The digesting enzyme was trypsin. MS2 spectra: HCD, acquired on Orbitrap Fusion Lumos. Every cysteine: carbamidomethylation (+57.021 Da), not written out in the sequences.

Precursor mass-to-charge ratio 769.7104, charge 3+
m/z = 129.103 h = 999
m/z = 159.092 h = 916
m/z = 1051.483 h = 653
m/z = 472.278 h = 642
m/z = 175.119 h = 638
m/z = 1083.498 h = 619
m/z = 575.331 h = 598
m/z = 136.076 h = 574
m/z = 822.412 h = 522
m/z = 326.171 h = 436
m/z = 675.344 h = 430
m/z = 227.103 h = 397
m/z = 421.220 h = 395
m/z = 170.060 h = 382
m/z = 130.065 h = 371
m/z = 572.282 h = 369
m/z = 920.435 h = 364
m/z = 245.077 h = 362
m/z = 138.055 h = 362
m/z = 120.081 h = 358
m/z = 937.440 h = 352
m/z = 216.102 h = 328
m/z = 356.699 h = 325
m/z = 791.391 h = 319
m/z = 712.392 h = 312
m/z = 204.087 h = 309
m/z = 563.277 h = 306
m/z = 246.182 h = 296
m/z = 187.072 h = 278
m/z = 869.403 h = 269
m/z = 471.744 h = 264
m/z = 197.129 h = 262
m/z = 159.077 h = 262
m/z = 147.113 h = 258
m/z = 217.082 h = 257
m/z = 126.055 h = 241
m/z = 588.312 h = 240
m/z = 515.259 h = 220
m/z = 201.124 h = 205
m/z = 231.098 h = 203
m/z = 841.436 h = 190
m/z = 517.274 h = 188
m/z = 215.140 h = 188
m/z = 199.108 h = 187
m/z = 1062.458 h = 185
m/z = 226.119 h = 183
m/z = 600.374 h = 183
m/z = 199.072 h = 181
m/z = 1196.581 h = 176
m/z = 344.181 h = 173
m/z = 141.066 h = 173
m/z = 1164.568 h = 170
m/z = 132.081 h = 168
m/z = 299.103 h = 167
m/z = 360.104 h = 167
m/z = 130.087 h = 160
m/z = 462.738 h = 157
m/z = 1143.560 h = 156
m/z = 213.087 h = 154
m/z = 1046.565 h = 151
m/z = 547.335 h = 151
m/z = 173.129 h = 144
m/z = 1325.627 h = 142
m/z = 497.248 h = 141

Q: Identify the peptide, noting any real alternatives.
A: RLTGFHETSNINDFSAGVAN(+0.98)R (0.95)

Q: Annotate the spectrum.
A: 120.081: imm F, 175.119: y1, 356.699: b6(2+), 421.220: b7(2+), 462.738: b8-H2O(2+), 471.744: b8(2+), 515.259: b9(2+), 517.274: y5, 547.335: a5, 563.277: b10-H2O(2+), 572.282: b10(2+), 575.331: b5, 588.312: y6, 675.344: y7, 712.392: b6, 822.412: y8, 841.436: b7, 937.440: y9, 1051.483: y10, 1143.560: b10, 1164.568: y11

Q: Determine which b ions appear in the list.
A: b5, b6, b7, b8, b9 and b10.

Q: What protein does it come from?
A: Glutamine synthetase (GLUL, P15104, Homo sapiens), residues 299 to 319 (not unique: other genes encoding it, 3).

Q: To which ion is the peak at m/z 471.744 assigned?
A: m/z 471.744 is identified as b8(2+), representing the first 8 residues (RLTGFHET), charge 2+.